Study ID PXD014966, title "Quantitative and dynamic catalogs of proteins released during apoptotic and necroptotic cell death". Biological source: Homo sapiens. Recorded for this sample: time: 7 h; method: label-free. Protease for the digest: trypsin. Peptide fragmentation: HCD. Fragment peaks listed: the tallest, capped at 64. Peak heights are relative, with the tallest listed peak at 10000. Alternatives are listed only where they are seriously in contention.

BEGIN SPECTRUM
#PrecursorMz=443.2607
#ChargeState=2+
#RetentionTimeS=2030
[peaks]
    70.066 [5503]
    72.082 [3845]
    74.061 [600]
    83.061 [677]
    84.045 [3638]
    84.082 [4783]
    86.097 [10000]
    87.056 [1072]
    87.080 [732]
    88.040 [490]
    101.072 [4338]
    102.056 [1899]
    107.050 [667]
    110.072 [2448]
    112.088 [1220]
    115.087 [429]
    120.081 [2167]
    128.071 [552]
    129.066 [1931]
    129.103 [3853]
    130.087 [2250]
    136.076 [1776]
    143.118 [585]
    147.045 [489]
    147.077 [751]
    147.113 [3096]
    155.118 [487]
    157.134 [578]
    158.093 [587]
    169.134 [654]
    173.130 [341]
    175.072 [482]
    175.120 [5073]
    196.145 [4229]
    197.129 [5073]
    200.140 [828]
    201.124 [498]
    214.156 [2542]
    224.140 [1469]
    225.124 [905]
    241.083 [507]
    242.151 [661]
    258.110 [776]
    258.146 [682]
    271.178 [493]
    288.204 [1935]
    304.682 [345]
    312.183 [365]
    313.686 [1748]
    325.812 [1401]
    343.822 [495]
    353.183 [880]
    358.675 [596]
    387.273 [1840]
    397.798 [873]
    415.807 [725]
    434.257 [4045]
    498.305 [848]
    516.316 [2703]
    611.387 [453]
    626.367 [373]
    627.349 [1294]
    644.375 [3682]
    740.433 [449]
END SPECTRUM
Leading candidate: QIQEVIR (99%)
PTMs: none | Precursor mass error: -1.3 ppm | Share of listed intensity explained: 51% | Precursor neutral mass: 884.507 Da | Stretches of unproven order: Q1-I2
Assignments:
86.097	immonium L/I
175.120	y1
101.072	a1
434.257	parent-H2O++
72.082	immonium V
644.375	y5
84.045	immonium E-H2O
516.316	y4
214.156	a2
288.204	y2
102.056	immonium E
387.273	y3
313.686	y5-H2O++
224.140	b2-H2O
627.349	y5-NH3
112.088	immonium R-NH3
225.124	b2-NH3
353.183	b3-NH3
498.305	y4-H2O
258.110	QE internal
242.151	b2
158.093	y1-NH3
271.178	y2-NH3
740.433	y6-NH3
626.367	y5-H2O